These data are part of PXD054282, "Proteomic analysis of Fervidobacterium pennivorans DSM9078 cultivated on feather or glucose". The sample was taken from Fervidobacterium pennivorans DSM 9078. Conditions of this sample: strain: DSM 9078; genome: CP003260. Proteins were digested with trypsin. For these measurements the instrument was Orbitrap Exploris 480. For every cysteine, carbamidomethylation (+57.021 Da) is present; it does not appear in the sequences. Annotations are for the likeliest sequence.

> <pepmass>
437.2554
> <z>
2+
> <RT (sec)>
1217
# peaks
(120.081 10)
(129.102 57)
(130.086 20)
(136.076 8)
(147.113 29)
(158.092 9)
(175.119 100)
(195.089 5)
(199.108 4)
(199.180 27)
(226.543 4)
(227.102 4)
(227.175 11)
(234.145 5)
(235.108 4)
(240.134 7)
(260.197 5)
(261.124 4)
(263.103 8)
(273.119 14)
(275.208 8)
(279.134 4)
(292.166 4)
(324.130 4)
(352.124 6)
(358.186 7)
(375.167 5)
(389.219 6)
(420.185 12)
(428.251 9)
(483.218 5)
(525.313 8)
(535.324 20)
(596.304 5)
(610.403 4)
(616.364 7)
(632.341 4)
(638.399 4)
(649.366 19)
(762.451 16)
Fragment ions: 147.113: y1 +K | 260.197: y2 +I | 616.364: y5 +QDI | 129.102: y1-H2O | 130.086: y1-NH3 | 240.134: b2-H2O | 483.218: b4-H2O | 596.304: b5-H2O | 428.251: p-H2O²⁺
Hits:
#1 EKQDIIK	low
#2 EKGIDAIK	very low
More than one sequence is compatible with the scan.
Observed mass: 872.496 Da